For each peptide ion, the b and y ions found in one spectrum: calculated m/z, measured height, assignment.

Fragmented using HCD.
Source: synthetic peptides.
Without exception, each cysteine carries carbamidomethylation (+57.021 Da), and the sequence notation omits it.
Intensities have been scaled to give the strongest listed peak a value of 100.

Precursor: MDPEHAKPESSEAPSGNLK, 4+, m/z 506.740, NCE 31
147.113 28 y1
247.075 23 b2
260.197 3 y2
308.177 93 y6++
343.695 6 y7++
431.261 13 y4
451.733 4 y9++
495.249 13 y10++
518.293 58 y5
561.748 4 b10++
593.295 12 y17+++
605.264 8 b11++
615.346 100 y6
631.638 6 y18+++
669.785 17 b12++
672.344 5 y13++
681.266 7 b6
686.383 10 y7
809.361 4 b7

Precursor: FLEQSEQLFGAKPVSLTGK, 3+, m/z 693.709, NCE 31
147.113 50 y1
204.134 39 y2
261.160 100 b2
305.182 38 y3
351.213 7 y7++
390.202 23 b3
418.266 8 y4
479.290 15 y10++
505.298 21 y5
552.824 22 y11++
609.366 22 y12++
673.396 28 y13++
701.419 70 y7
737.917 20 y14++
781.433 84 y15++
845.462 40 y16++
909.983 61 y17++
957.573 55 y10
966.525 16 y18++
1104.641 46 y11
1217.725 22 y12

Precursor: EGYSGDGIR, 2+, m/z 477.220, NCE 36
175.119 25 y1
187.071 7 b2
288.203 3 y2
302.656 1 y6++
345.224 88 y3
350.135 1 b3
384.188 2 y7++
460.251 17 y4
517.273 67 y5
604.305 100 y6
767.368 11 y7
824.390 9 y8

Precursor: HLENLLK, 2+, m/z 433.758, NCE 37
147.113 43 y1
247.622 1 b4++
251.150 84 b2
260.197 17 y2
373.281 4 y3
380.193 16 b3
487.324 3 y4
494.236 100 b4
607.320 44 b5
616.366 7 y5
720.404 2 b6
729.451 6 y6